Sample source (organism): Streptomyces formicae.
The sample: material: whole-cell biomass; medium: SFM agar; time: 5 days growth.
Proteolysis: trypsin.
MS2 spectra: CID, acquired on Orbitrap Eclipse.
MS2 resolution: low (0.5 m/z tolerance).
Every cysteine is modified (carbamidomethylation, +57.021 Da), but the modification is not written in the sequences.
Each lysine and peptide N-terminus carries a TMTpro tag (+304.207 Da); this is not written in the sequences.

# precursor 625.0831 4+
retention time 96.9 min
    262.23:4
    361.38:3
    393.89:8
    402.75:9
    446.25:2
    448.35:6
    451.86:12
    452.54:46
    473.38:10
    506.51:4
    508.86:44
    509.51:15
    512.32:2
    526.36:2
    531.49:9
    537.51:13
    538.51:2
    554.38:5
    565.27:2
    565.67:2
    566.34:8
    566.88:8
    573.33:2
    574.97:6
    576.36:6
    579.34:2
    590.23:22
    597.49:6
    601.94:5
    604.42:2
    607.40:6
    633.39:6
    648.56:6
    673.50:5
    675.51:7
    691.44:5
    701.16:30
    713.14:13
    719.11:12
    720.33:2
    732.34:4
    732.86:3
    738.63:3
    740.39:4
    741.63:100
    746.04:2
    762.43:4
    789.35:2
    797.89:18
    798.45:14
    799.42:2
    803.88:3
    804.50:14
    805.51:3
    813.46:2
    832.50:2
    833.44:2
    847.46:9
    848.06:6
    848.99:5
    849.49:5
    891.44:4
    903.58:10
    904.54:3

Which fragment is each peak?
741.63 y14(2+); 452.54 b6(2+); 508.86 b7(2+); 797.89 y15(2+); 804.50 b5; 537.51 b8(2+); 713.14 y13(2+); 719.11 b11(2+); 903.58 b6; 531.49 y10(2+); 847.46 y16(2+); 402.75 b5(2+); 675.51 b10(2+); 648.56 y12(2+); 633.39 y6; 448.35 y4; 574.97 y11(2+); 673.50 b4-18; 691.44 b4; 262.23 y2; 762.43 y7; 891.44 y8; 904.54 b6 iso1; 361.38 y3; 805.51 b5 iso1; 604.42 b3

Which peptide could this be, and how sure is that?
  EIGSIVLGEFSGIEEGQSVSR (confidence 99%)

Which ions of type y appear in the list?
y2, y3, y4, y6, y7, y8, y10, y11, y12, y13, y14, y15 and y16.

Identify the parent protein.
ATP synthase subunit alpha (atpA, A0A291QG55), residues 74 to 94.

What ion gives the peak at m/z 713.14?
Identity of m/z 713.14: y13(2+) - the last 13 residues (EFSGIEEGQSVSR), charge 2+.